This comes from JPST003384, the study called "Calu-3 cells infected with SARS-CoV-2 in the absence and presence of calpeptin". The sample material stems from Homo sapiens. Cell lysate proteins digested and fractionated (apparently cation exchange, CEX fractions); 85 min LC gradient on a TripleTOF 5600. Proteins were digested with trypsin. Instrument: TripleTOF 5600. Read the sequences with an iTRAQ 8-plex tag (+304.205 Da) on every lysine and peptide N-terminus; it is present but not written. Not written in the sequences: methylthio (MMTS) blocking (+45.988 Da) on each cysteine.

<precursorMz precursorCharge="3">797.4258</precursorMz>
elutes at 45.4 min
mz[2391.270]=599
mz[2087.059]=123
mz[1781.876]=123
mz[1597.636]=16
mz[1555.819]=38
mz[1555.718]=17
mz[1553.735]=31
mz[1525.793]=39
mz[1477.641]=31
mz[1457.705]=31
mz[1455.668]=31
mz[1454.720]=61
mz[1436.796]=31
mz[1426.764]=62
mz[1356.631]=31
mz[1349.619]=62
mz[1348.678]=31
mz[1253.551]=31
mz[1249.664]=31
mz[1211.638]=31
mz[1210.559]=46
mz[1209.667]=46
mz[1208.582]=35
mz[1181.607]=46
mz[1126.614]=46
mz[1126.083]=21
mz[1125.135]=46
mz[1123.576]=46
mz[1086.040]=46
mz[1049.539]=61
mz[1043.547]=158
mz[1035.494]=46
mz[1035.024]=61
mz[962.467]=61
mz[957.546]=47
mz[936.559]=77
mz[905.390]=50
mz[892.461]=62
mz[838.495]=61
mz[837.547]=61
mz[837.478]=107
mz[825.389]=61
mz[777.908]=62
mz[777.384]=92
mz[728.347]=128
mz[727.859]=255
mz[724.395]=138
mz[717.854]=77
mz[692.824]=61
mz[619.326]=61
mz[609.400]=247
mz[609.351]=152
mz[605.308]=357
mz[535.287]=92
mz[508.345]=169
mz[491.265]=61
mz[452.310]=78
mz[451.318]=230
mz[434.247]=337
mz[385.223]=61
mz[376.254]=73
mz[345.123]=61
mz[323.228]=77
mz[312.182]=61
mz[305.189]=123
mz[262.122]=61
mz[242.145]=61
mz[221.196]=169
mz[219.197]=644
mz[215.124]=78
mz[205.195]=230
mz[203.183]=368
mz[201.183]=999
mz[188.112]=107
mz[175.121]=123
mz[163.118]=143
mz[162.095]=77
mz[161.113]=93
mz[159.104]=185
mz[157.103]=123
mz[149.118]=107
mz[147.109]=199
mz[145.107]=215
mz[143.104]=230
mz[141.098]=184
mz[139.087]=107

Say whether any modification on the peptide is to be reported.
None.

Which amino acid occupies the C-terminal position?
K, that is, lysine.

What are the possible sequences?
EEFDRLDSSAVLDTGK
Conf.: firm

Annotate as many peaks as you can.
451.318 y1 | 508.345 y2 | 936.559 y6 | 434.247 b1 | 825.389 b4 | 605.308 b7^2+ | 1454.720 b10 | 727.859 b10^2+ | 777.384 b11^2+ | 1781.876 b13

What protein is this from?
Leucine-rich PPR motif-containing protein, mitochondrial (LRPPRC, P42704), residues 735 to 750.

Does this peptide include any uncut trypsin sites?
Yes; the enzyme missed 1, after R5.

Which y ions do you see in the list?
y1, y2 and y6.

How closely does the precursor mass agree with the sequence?
The error is -1.3 ppm relative to the theoretical m/z of 797.4268.